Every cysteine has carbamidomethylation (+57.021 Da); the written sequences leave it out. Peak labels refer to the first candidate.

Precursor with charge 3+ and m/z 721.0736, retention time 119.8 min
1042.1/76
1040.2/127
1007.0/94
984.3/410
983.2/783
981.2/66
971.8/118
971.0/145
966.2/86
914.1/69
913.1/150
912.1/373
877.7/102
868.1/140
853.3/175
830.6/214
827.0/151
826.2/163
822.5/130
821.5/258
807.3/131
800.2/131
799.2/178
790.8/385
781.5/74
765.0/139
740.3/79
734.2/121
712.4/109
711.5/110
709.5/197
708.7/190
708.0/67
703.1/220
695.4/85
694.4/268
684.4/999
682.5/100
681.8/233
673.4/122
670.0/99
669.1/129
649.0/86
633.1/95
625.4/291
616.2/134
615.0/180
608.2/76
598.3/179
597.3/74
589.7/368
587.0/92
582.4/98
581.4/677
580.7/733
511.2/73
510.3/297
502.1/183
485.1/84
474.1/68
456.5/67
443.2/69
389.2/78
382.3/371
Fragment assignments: 382.3 = y3, 510.3 = y4, 581.4 = y5, 694.4 = y6, 807.3 = y7, 589.7 = y11²⁺, 625.4 = y12²⁺, 681.8 = y13²⁺, 830.6 = y16²⁺, 389.2 = b4, 502.1 = b5, 615.0 = b6, 799.2 = b8, 790.8 = b16²⁺, 597.3 = b6-H2O, 781.5 = b8-H2O, 474.1 = a5, 511.2 = y4 iso1, 582.4 = y5 iso1, 695.4 = y6 iso1
Interpretation: MADAIILAIAGGQELLAQTQK[+6.0201] - 0.99
PTMs: a heavy SILAC label on K21
Elemental formula: C88[13C]6H163N25O30S
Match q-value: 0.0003
Residues the ladder does not order: M1-A4, L7-A8, G11-E14, T19-K21

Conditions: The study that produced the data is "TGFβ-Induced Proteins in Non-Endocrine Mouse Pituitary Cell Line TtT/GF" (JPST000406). Source species: Mus musculus. The peptides come from proteins digested with trypsin. Run on LTQ Orbitrap. Fragments were measured at unit resolution, so match them within 0.5 m/z.